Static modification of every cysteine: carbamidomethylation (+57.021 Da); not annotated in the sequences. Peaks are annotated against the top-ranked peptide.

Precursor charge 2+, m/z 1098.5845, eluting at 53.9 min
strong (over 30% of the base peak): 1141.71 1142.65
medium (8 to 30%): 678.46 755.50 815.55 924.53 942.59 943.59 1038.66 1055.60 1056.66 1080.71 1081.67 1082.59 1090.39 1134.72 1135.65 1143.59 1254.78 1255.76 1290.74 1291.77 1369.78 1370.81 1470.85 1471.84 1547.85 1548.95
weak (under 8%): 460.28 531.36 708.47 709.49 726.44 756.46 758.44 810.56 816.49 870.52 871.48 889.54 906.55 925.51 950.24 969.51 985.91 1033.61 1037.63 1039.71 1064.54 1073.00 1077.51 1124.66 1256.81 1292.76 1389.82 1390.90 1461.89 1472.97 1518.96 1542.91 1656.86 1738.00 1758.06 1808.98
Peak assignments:
y4	460.28
y5	531.36
y6	678.46
b8-H2O	708.47
b8-NH3	709.49
b8	726.44
b9-NH3	810.56
y7	815.55
y7 isotope	816.49
b10-H2O	924.53
b10	942.59
b10 isotope	943.59
y18 2+	950.24
b11-H2O	1037.63
b11-NH3	1038.66
b11-NH3 isotope	1039.71
b11	1055.60
b11 isotope	1056.66
b12-H2O	1134.72
y10	1141.71
y10 isotope	1142.65
y11	1254.78
y11 isotope	1255.76
y12	1369.78
y12 isotope	1370.81
y13	1470.85
y13 isotope	1471.84
b15	1518.96
Candidate: ALIAATNATDIPNDHFAALTR (very likely)
Modified residues: none
Theoretical neutral mass: 2195.1335 Da
Precursor mass error: +9.5 ppm
Matched intensity: 59%
Bond coverage: 9 of 20
Cleavage: one end was not made by the enzyme
Order taken from the database: A1-I3, A4-A8, P12-D14, A18-R21

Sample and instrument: The biological material was derived from Cutibacterium granulosum DSM 20700. Digestion enzyme: trypsin. Acquired on Orbitrap Fusion Lumos with CID. Fragments were measured at unit resolution, so match them within 0.5 m/z.